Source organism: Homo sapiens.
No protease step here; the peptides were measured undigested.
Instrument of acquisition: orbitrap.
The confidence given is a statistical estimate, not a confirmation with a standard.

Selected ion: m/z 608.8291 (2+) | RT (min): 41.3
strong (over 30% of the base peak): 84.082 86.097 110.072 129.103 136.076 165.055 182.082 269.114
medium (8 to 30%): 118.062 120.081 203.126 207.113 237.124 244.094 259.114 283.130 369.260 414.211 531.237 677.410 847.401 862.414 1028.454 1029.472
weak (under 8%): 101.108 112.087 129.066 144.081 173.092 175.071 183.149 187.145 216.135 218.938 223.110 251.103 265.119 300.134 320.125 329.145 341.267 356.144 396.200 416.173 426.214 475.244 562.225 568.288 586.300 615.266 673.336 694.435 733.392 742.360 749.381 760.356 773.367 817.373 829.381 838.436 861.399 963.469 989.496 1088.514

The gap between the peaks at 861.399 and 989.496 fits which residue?
A difference of 128.097 is observed; it matches lysine (K), residue mass 128.095.

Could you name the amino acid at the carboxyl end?
It is tyrosine (Y).

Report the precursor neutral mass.
Taking the proton mass 1.00728 off the m/z and then multiplying by 2 gives 1215.644 Da.

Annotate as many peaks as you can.
y1 +Y 182.082, y4 +HNE 562.225, y6 +WL 861.399, y7 +K 989.496, a1 101.108, Imm-K-NH3 84.082, Imm-L/I 86.097, Imm-H 110.072, Imm-Y 136.076

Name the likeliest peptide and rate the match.
KVKWLHNEY
How sure: 90%

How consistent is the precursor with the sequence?
The theoretical m/z is 608.8273, which gives an error of +3.0 ppm.

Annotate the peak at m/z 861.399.
The peak at m/z 861.399 is assigned to y6, which represents the last 6 residues (WLHNEY), charge 1+.